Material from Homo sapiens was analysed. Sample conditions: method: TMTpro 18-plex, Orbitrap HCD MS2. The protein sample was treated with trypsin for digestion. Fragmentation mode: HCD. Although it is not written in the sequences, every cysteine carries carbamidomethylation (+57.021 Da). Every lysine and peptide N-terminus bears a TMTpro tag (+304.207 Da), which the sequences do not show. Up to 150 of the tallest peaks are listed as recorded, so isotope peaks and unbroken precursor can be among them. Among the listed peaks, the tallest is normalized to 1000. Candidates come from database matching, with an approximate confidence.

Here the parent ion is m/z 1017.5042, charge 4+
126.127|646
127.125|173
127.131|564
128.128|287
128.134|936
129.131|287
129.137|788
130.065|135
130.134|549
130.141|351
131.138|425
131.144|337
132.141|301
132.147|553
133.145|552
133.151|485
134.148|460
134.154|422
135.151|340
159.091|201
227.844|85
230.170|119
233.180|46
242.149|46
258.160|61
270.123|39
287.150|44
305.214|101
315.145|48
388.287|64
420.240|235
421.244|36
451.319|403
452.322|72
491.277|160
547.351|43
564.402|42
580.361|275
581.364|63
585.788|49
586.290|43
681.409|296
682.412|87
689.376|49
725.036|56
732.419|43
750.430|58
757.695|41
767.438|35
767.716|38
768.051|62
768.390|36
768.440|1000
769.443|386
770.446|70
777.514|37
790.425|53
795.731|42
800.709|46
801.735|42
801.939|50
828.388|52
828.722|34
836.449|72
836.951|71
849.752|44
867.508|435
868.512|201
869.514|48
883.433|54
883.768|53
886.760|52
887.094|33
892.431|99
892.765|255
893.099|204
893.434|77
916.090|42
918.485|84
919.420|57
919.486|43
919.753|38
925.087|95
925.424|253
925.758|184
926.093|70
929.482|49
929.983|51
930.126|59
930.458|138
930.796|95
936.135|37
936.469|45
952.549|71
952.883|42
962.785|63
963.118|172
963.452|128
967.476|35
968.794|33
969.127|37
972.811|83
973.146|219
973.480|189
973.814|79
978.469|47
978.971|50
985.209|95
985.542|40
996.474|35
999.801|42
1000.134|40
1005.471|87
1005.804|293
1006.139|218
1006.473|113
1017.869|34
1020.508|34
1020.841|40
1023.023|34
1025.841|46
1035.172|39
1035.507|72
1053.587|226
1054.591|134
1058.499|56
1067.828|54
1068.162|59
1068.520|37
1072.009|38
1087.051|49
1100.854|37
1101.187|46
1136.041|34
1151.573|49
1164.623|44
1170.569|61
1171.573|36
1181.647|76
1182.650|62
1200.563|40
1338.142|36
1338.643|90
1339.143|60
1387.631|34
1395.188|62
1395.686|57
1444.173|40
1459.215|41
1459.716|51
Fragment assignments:
126.127  reporter ion
127.125  reporter ion
127.131  reporter ion
128.128  reporter ion
128.134  reporter ion
129.131  reporter ion
129.137  reporter ion
130.134  reporter ion
130.141  reporter ion
131.138  reporter ion
131.144  reporter ion
132.141  reporter ion
132.147  reporter ion
133.145  reporter ion
133.151  reporter ion
134.148  reporter ion
134.154  reporter ion
135.151  reporter ion
159.091  immonium W
242.149  int. IQ
287.150  int. WQ-CO
305.214  tag ion
315.145  int. WQ
420.240  b1
421.244  b1 iso1
451.319  y1
452.322  y1 iso1
491.277  b2
580.361  y2
581.364  y2 iso1
585.788  b8++
586.290  b8++ iso1
681.409  y3
682.412  y3 iso1
689.376  b4
750.430  y4-H2O
768.440  y4
769.443  y4 iso1
770.446  y4 iso2
790.425  b5
801.939  b9++
836.449  b10-H3PO4++
836.951  b10-H3PO4++ iso1
867.508  y5
868.512  y5 iso1
869.514  y5 iso2
918.485  b6
919.486  b6 iso1
925.087  b19+++
925.424  b19+++ iso1
925.758  b19+++ iso2
926.093  b19+++ iso3
929.482  b12-H3PO4++
929.983  b12-H3PO4++ iso1
962.785  b20+++
963.118  b20+++ iso1
963.452  b20+++ iso2
978.469  b12++
978.971  b12++ iso1
1005.471  b21+++
1005.804  b21+++ iso1
1006.139  b21+++ iso2
1006.473  b21+++ iso3
1053.587  y6
1054.591  y6 iso1
1164.623  y7-NH3
1170.569  b8
1171.573  b8 iso1
1181.647  y7
1182.650  y7 iso1
1338.142  b19-H3PO4++
1338.643  b19-H3PO4++ iso1
1339.143  b19-H3PO4++ iso2
Call: DAPTTQHDKS[Phospho]GEWQETSGEIQWVSTEK [0.99]
PTMs: phosphorylation on S10; Molecular formula: C155[13C]21H272N39[15N]6O62P; Calculated monoisotopic mass: 4065.9779 Da; Species: Homo sapiens; Precursor neutral mass: 4065.988 Da; Residues whose order the peaks leave open: P3-T4, H7-D8, S10-E12, W13-E19